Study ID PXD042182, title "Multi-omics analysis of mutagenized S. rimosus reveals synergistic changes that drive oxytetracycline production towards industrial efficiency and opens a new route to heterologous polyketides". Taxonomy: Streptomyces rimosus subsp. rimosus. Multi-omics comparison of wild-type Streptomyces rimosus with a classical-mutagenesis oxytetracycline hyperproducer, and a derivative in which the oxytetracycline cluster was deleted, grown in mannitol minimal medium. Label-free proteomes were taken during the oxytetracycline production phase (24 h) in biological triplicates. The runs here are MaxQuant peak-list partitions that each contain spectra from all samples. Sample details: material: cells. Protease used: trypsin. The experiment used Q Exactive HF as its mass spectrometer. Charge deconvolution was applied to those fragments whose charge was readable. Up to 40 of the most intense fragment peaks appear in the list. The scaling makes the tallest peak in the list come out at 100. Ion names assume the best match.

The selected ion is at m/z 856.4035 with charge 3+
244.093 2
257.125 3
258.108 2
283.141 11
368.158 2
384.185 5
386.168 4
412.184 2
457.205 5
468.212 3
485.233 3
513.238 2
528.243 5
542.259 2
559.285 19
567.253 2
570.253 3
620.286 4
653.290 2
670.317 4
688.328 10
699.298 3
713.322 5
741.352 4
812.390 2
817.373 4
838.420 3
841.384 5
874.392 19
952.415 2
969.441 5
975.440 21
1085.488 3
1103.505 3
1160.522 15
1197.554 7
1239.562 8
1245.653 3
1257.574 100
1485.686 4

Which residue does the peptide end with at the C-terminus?
Arginine, written R.

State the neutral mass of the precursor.
Subtract 1.00728 from the m/z and multiply the result by 3: 2566.189 Da.

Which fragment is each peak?
559.285 → y5
688.328 → y6 +E
817.373 → y7 +E
874.392 → y8 +G
975.440 → y9 +T
1103.505 → y10 +Q
1160.522 → y11 +G
1257.574 → y12 +P
1485.686 → y14 +DI
258.108 → b3 +AAD
386.168 → b4 +Q
457.205 → b5 +A
528.243 → b6 +A
713.322 → b8 +GQ
841.384 → b9 +Q
969.441 → b10 +Q
1197.554 → b12 +ID
542.259 → y5-NH3
670.317 → y6-H2O
1085.488 → y10-H2O
1239.562 → y12-H2O
620.286 → y12-H2O++
368.158 → b4-H2O
567.253 → b7-H2O
952.415 → b10-NH3
244.093 → int(DQ)
257.125 → int(QQ)
283.141 → int(PGQ)
485.233 → int(QQID)
570.253 → int(PGQTGE)

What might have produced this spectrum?
AADQAAGQQQIDIPGQTGEEPTGER
Certainty: 0.99

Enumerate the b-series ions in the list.
b3, b4, b5, b6, b8, b9, b10 and b12.